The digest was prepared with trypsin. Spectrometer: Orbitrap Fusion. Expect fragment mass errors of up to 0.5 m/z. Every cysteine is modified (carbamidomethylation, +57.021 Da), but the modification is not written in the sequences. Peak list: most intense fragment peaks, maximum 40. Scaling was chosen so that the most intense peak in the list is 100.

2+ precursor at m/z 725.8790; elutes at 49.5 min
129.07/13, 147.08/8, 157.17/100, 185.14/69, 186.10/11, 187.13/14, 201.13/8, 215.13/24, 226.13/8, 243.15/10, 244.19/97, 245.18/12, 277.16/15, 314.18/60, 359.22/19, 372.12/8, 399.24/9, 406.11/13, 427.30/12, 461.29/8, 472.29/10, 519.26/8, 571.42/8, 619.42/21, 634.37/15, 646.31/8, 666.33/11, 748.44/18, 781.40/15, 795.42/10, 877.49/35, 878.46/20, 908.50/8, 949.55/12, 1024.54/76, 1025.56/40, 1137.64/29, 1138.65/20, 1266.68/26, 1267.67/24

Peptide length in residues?
It has 12 residues.

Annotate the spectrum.
| m/z | ion |
|---|---|
| 147.08 | y1 |
| 244.19 | y2 |
| 359.22 | y3 |
| 472.29 | y4 |
| 619.42 | y5 |
| 748.44 | y6 |
| 877.49 | y7 |
| 1024.54 | y8 |
| 1137.64 | y9 |
| 1266.68 | y10 |
| 185.14 | b2 |
| 314.18 | b3 |
| 427.30 | b4 |
| 129.07 | y1-H2O |
| 226.13 | y2-H2O |
| 157.17 | a2 |
| 399.24 | a4 |
| 878.46 | y7 iso1 |
| 1025.56 | y8 iso1 |
| 1138.65 | y9 iso1 |
| 1267.67 | y10 iso1 |

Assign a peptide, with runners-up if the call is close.
1. AIEIFEEFIDPK (prob. 99%)

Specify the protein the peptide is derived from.
Tetratricopeptide TPR_2 repeat protein (Nmar_0681, A9A488), residues 305 to 316.

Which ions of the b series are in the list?
b2, b3 and b4.